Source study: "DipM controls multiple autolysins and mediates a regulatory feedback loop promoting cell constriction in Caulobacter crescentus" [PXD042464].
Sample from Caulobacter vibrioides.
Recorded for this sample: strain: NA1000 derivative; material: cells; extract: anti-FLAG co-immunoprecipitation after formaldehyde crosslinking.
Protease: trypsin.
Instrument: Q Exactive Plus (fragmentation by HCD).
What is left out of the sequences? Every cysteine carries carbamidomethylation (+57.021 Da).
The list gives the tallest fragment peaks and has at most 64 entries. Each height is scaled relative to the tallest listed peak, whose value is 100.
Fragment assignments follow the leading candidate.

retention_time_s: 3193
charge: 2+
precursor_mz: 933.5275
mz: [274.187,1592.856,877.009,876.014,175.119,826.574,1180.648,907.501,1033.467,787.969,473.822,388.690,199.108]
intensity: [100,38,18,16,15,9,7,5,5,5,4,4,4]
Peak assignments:
m/z 175.119: y1+
m/z 274.187: y2+
m/z 876.014: y17++
m/z 1592.856: b16+
Top hit: DTSLRLPPGVAGTIVDVR
Reliability: tentative
Precursor neutral mass: 1865.040 Da